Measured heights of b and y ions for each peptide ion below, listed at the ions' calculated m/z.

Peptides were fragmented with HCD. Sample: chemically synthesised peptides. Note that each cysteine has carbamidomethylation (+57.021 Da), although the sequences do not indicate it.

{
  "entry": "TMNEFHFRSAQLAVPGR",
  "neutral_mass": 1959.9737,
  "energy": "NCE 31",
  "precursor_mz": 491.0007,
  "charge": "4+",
  "mz": [165.100,175.119,214.634,232.140,233.095,329.193,428.262,446.918,450.540,476.181,488.235,495.941,499.299,527.809,538.955,575.759,576.969,601.344,611.277,612.383,620.649,669.873,675.306,731.848,743.407,760.308,767.367,807.929,864.950,907.377],
  "RelativeIntensity": [15,19,1,7,5,100,27,8,6,2,2,5,23,5,3,2,35,23,9,7,17,29,75,31,18,2,18,5,3,2],
  "ann": ["y3²⁺","y1","y4²⁺","y2","b2","y3","y4","y12³⁺","b11³⁺","b4","b12³⁺","y13³⁺","y5","y10²⁺","y14³⁺","b9²⁺","y15³⁺","y11²⁺","b10²⁺","y6","y16³⁺","y12²⁺","b11²⁺","b12²⁺","y13²⁺","b6","b13²⁺","y14²⁺","y15²⁺","b7"]
}

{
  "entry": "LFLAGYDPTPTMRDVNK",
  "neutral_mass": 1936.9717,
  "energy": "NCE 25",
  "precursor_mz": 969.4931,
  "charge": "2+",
  "mz": [261.156,261.160,360.224,374.244,445.281,502.302,579.800,665.366,747.356,762.393,780.393,782.875,839.417,839.419,960.493,978.493,1158.594,1273.620,1493.705],
  "RelativeIntensity": [24,24,4,16,5,5,14,6,15,6,52,14,30,30,74,4,100,25,12],
  "ann": ["y2","b2","y3","b3","b4","b5","y10²⁺","b6","y13²⁺","y6","b7","y14²⁺","y15²⁺","b15²⁺","y8","b9","y10","y11","y13"]
}

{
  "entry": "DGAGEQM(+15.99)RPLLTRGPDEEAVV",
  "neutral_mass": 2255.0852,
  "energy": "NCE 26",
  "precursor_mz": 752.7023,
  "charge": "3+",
  "mz": [118.086,173.056,217.155,244.093,288.192,301.114,430.157,536.248,592.790,661.304,721.364,749.875,776.428,798.402,849.946,855.915,913.975,920.436,971.479,978.496,984.958,1020.476,1042.526,1070.010,1071.036],
  "RelativeIntensity": [12,6,12,4,1,1,2,1,1,1,1,1,1,1,2,7,1,5,1,1,35,100,1,27,8],
  "ann": ["y1","b2","y2","b3","y3","b4","b5","b10²⁺","b11²⁺","y6","b13²⁺","b14²⁺","y14²⁺","b15²⁺","y15²⁺","b16²⁺","y16²⁺","b17²⁺","y9","y17²⁺","b18²⁺","b19²⁺","y19²⁺","b20²⁺","y20²⁺"]
}

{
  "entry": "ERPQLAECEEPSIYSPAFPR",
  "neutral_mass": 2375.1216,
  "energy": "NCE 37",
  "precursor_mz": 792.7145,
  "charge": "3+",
  "mz": [175.119,272.172,286.151,294.169,312.677,337.685,348.195,383.204,412.717,419.240,490.277,492.732,511.262,567.801,587.330,621.775,624.346,670.301,674.362,695.383,824.426,837.425,950.509,984.457,1037.542,1113.499,1134.594,1242.542,1263.637,1426.627,1539.711],
  "RelativeIntensity": [9,26,21,11,2,1,3,1,5,7,10,2,11,3,61,2,20,1,57,26,40,100,21,12,29,27,69,40,4,3,1],
  "ann": ["y1","y2","b2","y5²⁺","b5²⁺","y6²⁺","b6²⁺","b3","b7²⁺","y3","y4","b8²⁺","b4","y10²⁺","y5","b10²⁺","b5","b11²⁺","y6","b6","b7","y7","y8","b8","y9","b9","y10","b10","y11","b12","b13"]
}

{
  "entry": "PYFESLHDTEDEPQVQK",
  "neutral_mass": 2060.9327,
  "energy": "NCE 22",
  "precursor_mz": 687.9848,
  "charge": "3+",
  "mz": [147.113,261.123,275.171,300.179,374.240,408.192,422.214,437.708,495.222,502.298,537.234,545.746,599.351,610.267,663.302,667.780,719.844,728.394,732.302,737.350,763.360,780.828,827.881,843.421,844.857,874.409,894.392,901.416,958.421,972.463,982.947,1073.511,1188.538,1463.596],
  "RelativeIntensity": [12,63,11,7,6,11,1,20,28,1,8,13,31,22,17,25,2,12,26,3,10,2,14,15,8,3,4,100,3,6,37,8,8,2],
  "ann": ["y1","b2","y2","y5²⁺","y3","b3","y7²⁺","b7²⁺","b8²⁺","y4","b4","b9²⁺","y5","b10²⁺","y11²⁺","b11²⁺","y12²⁺","y6","b12²⁺","b6","y13²⁺","b13²⁺","y14²⁺","y7","b14²⁺","b7","b15²⁺","y15²⁺","b16²⁺","y8","y16²⁺","y9","y10","b12"]
}

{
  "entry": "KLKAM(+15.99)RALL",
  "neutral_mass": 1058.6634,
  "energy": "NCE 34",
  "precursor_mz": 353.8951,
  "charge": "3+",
  "mz": [132.102,242.186,245.186,372.731,408.250,409.749,464.792,466.292,472.324,619.360,690.397,818.492],
  "RelativeIntensity": [100,25,8,3,6,78,3,42,10,9,56,7],
  "ann": ["y1","b2","y2","b6²⁺","b7²⁺","y7²⁺","b8²⁺","y8²⁺","y4","y5","y6","y7"]
}

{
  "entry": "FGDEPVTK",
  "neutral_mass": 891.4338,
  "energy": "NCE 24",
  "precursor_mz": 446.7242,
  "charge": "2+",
  "mz": [147.113,205.097,248.160,320.124,344.679,347.229,373.190,444.282,449.167,546.219,573.324,645.288,688.351,745.373],
  "RelativeIntensity": [7,34,12,12,1,1,1,29,7,1,15,2,50,100],
  "ann": ["y1","b2","y2","b3","y6²⁺","y3","y7²⁺","y4","b4","b5","y5","b6","y6","y7"]
}

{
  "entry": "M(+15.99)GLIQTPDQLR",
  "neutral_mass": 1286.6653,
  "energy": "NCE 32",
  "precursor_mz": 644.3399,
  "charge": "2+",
  "mz": [175.119,205.064,288.203,314.674,318.148,365.198,416.262,429.227,431.232,485.769,531.289,559.291,628.341,660.339,729.389,857.448,970.532,1083.616,1140.637],
  "RelativeIntensity": [7,40,3,2,100,1,18,1,8,1,3,2,42,1,35,53,43,3,3],
  "ann": ["y1","b2","y2","y5²⁺","b3","y6²⁺","y3","y7²⁺","b4","y8²⁺","y4","b5","y5","b6","y6","y7","y8","y9","y10"]
}

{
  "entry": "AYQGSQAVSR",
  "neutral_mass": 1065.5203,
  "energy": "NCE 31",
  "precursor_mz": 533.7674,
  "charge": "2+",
  "mz": [175.119,235.108,262.151,361.219,363.166,416.717,432.257,498.249,560.315,647.347,704.369,832.427],
  "RelativeIntensity": [8,23,20,10,10,24,14,8,7,13,100,56],
  "ann": ["y1","b2","y2","y3","b3","y8²⁺","y4","y9²⁺","y5","y6","y7","y8"]
}

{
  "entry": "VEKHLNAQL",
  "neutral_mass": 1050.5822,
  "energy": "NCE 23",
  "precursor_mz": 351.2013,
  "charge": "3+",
  "mz": [132.102,229.118,304.182,361.203,396.722,445.241,460.751,494.272,607.356,721.399,792.436],
  "RelativeIntensity": [45,26,1,22,100,4,60,4,8,6,7],
  "ann": ["y1","b2","b5²⁺","b6²⁺","b7²⁺","y4","b8²⁺","b4","b5","b6","b7"]
}

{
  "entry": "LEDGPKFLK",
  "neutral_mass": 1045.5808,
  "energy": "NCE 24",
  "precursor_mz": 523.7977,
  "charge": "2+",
  "mz": [147.113,243.134,260.197,345.221,358.161,402.734,407.265,415.182,450.745,467.256,535.360,632.413,640.330,689.434,787.398,804.461,900.483,933.504],
  "RelativeIntensity": [34,53,6,11,25,60,6,4,2,40,1,10,6,41,14,100,45,22],
  "ann": ["y1","b2","y2","y6²⁺","b3","y7²⁺","y3","b4","b8²⁺","y8²⁺","y4","y5","b6","y6","b7","y7","b8","y8"]
}

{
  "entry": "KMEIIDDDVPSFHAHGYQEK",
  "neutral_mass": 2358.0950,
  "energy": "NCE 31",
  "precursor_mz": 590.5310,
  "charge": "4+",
  "mz": [147.113,260.143,276.155,381.182,389.185,404.214,416.701,423.207,434.207,467.230,485.230,502.269,530.255,558.765,567.277,579.275,602.281,615.353,624.299,650.807,700.341,730.380,757.855,761.358,764.361,832.395,845.407,872.882,929.424,960.434,969.454,1042.481,1059.503,1116.522,1203.554,1300.607],
  "RelativeIntensity": [6,1,4,1,3,2,1,1,31,1,7,13,1,8,2,1,18,11,9,100,4,5,2,8,1,9,4,2,1,39,5,1,4,1,1,1],
  "ann": ["y1","b2","y2","y6²⁺","b3","y3","y7²⁺","b7²⁺","y11³⁺","y12³⁺","y8²⁺","b4","b9²⁺","y9²⁺","y4","b15³⁺","y10²⁺","b5","y5","y11²⁺","y12²⁺","b6","y13²⁺","y6","b13²⁺","y7","b7","y15²⁺","y16²⁺","b8","y8","b18²⁺","b9","y9","y10","y11"]
}

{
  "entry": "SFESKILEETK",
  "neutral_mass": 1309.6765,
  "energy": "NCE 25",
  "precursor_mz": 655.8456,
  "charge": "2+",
  "mz": [147.113,235.108,248.160,364.150,377.203,430.758,451.182,474.274,506.246,532.269,538.795,579.277,582.793,612.330,619.330,692.361,732.414,805.445,860.509,934.488,947.541,1063.531,1076.583,1164.578],
  "RelativeIntensity": [24,81,100,37,35,1,21,27,32,2,80,16,2,33,50,33,66,22,25,28,72,43,58,14],
  "ann": ["y1","b2","y2","b3","y3","y7²⁺","b4","y8²⁺","y4","b9²⁺","y9²⁺","b5","b10²⁺","y10²⁺","y5","b6","y6","b7","y7","b8","y8","b9","y9","b10"]
}

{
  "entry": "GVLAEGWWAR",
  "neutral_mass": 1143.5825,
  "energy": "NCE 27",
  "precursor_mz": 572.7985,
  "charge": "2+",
  "mz": [157.097,175.119,246.156,270.181,338.172,341.218,402.693,432.235,438.212,470.261,494.754,527.282,544.288,618.315,675.336,713.362,804.379,875.416,899.441,970.478,988.500],
  "RelativeIntensity": [22,7,10,51,1,14,3,20,3,6,25,2,1,16,79,2,91,100,1,1,36],
  "ann": ["b2","y1","y2","b3","y5²⁺","b4","y6²⁺","y3","y7²⁺","b5","y8²⁺","b6","y9²⁺","y4","y5","b7","y6","y7","b8","b9","y8"]
}